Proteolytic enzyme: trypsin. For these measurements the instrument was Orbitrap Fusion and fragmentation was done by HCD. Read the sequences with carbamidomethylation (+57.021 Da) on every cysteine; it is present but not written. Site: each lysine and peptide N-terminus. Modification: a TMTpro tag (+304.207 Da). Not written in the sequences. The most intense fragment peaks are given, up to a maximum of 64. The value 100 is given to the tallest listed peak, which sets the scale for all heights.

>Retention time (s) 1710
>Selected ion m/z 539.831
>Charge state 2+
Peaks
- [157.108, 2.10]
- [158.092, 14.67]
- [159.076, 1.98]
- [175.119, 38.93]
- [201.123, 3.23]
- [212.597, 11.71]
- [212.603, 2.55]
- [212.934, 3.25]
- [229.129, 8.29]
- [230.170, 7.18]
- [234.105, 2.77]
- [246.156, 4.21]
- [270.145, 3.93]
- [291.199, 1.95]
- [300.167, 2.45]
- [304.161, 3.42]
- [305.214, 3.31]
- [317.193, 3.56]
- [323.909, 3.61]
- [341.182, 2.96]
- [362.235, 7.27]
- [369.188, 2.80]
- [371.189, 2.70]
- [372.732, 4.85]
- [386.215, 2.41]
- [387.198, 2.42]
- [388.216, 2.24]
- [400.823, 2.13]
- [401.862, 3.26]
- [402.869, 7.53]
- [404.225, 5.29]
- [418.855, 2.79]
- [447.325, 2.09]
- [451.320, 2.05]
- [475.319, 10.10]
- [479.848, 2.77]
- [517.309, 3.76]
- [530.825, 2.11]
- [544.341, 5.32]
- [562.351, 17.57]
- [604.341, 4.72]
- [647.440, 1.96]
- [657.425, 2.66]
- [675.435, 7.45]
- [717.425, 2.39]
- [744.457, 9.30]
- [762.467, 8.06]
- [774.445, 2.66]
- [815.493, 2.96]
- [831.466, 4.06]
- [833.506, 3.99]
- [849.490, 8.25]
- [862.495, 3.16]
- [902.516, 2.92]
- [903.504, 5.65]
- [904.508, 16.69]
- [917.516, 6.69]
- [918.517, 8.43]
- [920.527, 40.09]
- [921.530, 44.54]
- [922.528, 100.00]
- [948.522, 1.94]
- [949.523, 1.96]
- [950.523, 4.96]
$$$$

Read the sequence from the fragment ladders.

Taking the precursor at m/z 539.831 with its charge of 2+, we get a neutral mass of 1077.647 Da.

Starting from water plus a proton (19.018), the y series reads from the C-terminus:
y1 175.119: +156.101 = R
y2 246.156: +71.037 = A
y3 317.193: +71.037 = A
y4 404.225: +87.032 = S
y5 517.309: +113.084 = L/I
y6 604.341: +87.032 = S
y7 717.425: +113.084 = L/I
What is left from the last y ion to MH+: 361.23 = G with the terminal +304.21

b series read N-terminus first; origin at a proton (1.007):
b1 362.235: +361.228 = G with the terminal +304.21
b2 475.319: +113.084 = L/I
b3 562.351: +87.032 = S
b4 675.435: +113.084 = L/I
b5 762.467: +87.032 = S
b6 833.506: +71.039 = A
The gap from the last b ion to the whole peptide (MH+, less water) is 227.14, which corresponds to maybe A + R, or L/I + N, or Q + V; order not shown

Matched peptide: GLSLSAAR. Calculated mass: 1077.647 Da. The ladders do not distinguish L from I.

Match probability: 99%
Interpreted peaks: 157.108 -> y1-H2O; 158.092 -> y1-NH3; 175.119 -> y1; 229.129 -> y2-NH3; 246.156 -> y2; 300.167 -> y3-NH3; 305.214 -> cleaved tag; 317.193 -> y3; 362.235 -> b1; 386.215 -> y4-H2O; 387.198 -> y4-NH3; 404.225 -> y4; 447.325 -> a2; 475.319 -> b2; 517.309 -> y5; 530.825 -> prec-H2O(2+); 544.341 -> b3-H2O; 562.351 -> b3; 604.341 -> y6; 647.440 -> a4; 657.425 -> b4-H2O; 675.435 -> b4; 717.425 -> y7; 744.457 -> b5-H2O; 762.467 -> b5; 815.493 -> b6-H2O; 833.506 -> b6